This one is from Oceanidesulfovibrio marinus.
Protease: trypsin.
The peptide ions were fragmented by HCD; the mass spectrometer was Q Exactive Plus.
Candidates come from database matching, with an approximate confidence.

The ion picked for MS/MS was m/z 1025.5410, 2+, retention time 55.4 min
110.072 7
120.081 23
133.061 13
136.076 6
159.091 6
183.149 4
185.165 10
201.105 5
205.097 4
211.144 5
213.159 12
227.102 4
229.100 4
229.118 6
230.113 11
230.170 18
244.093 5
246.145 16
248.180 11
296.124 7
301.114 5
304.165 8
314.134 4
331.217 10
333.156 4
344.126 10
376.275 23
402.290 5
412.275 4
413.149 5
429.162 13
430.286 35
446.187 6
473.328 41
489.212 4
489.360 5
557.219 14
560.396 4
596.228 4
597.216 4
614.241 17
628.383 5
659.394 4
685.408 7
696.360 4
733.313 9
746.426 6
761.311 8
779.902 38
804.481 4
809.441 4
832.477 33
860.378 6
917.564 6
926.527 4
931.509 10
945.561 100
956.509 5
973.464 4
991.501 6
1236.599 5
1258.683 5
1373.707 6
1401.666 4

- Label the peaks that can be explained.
  133.061: y1
246.145: y2
331.217: b1
430.286: b2
628.383: b4
685.408: b5
832.477: b6
945.561: b7
1258.683: b10
1373.707: b11
229.118: y2-NH3
412.275: b2-H2O
402.290: a2
804.481: a6
917.564: a7
296.124: PSE-H2O internal
301.114: DQG internal
304.165: GFV internal
314.134: PSE internal
333.156: QGF internal
429.162: PSED internal
557.219: PSEDQ internal
614.241: PSEDQG internal
120.081: immonium F
230.170: cleaved tag

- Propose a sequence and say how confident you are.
  - (tmt)-TVPTGFLPSEDQGFVLN	0.99

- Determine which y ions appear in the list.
  y1 and y2.

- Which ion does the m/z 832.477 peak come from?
  The signal at m/z 832.477 corresponds to b6, namely the first 6 residues (TVPTGF), charge 1+.